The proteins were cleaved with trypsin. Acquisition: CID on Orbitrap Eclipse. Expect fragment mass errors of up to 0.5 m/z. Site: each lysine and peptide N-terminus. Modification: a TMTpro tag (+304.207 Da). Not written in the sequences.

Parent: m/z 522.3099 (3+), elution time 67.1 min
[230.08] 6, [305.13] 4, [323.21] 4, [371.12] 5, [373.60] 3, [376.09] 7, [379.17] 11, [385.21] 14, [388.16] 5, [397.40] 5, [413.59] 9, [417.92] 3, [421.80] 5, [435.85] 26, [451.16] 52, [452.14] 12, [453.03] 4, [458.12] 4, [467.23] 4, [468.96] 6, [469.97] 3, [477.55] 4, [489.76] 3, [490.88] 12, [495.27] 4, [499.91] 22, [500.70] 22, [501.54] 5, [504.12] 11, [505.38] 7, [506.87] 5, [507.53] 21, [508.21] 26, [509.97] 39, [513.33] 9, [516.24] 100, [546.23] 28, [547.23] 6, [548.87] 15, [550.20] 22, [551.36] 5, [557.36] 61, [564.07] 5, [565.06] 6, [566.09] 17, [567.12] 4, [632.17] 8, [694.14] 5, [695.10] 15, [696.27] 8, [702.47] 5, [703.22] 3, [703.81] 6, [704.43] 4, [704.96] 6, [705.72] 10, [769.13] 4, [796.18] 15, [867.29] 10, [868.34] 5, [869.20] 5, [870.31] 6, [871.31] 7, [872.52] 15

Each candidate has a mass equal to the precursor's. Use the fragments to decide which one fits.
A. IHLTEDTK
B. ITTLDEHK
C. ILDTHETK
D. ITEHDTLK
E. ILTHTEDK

E, sequence ILTHTEDK. Matched b and y ion counts: 8 for A, 3 for B, 4 for C, 5 for D and 13 for E.

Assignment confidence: 98%
Interpreted peaks: b4(2+) = 385.21, b5(2+) = 435.85, y1 = 451.16, y1 isotope = 452.14, y5(2+) = 467.23, b6(2+) = 499.91, precursor-H2O(3+) = 516.24, b7(2+) = 557.36, y2 = 566.09, y2 isotope = 567.12, b3 = 632.17, y3 = 695.10, y3 isotope = 696.27, y4 = 796.18, b5 = 870.31